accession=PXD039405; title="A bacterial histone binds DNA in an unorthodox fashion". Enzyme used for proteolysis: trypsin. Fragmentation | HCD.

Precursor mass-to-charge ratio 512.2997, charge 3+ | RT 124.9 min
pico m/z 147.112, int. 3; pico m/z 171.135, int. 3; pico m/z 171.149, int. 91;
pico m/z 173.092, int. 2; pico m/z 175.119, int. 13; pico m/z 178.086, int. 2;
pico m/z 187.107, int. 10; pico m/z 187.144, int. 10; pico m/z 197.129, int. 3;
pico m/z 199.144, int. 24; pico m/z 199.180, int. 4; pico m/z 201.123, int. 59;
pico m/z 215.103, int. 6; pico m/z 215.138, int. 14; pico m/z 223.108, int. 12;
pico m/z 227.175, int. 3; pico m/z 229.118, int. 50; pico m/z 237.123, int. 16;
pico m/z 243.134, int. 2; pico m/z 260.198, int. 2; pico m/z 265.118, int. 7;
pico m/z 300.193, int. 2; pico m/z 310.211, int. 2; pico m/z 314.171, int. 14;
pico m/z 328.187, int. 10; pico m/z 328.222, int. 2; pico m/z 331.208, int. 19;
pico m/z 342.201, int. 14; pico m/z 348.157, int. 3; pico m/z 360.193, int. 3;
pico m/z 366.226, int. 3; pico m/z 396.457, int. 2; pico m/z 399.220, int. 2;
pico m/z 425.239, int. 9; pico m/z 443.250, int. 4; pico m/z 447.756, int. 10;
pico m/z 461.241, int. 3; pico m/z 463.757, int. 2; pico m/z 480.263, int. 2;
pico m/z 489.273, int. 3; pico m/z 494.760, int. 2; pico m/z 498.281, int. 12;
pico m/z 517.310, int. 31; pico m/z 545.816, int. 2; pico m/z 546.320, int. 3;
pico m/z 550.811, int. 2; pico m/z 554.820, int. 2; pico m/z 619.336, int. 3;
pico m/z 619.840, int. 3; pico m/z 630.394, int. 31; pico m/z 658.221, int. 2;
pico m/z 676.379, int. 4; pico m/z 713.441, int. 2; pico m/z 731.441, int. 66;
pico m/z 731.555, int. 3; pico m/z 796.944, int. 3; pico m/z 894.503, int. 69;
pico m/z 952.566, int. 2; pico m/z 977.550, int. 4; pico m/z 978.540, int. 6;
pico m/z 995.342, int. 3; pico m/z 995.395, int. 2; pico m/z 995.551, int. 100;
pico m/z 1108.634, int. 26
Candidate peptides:
#1 VVDLLTYTIK[+58.0055]GVR (prob. 75%)
#2 none of these (prob. 25%)
Fragment assignments: a2 (171.149), y1 (175.119), internal-VD-CO (187.107), internal-LT-CO (187.144), internal-LT-H2O (197.129), b2 (199.144), internal-LL-CO (199.180), internal-DL-CO (201.123), internal-VD (215.103), internal-LT (215.138), internal-LL (227.175), internal-DL (229.118), internal-TY-CO (237.123), internal-TY (265.118), internal-IK[+58.0055] (300.193), internal-LLT-H2O (310.211), b3 (314.171), internal-VDL (328.187), internal-LLT (328.222), y3 (331.208), internal-DLL (342.201), y6 2+ (366.226), internal-DLLT (443.250), y7 2+ (447.756), y8-H2O 2+ (489.273), y8 2+ (498.281), y4 (517.310), y9-H2O 2+ (545.816), y9-H2O 2+ M+1 (546.320), y9 2+ (554.820), y5 (630.394), y6 (731.441), y7 (894.503), y8-H2O (977.550), y8 (995.551), y9 (1108.634)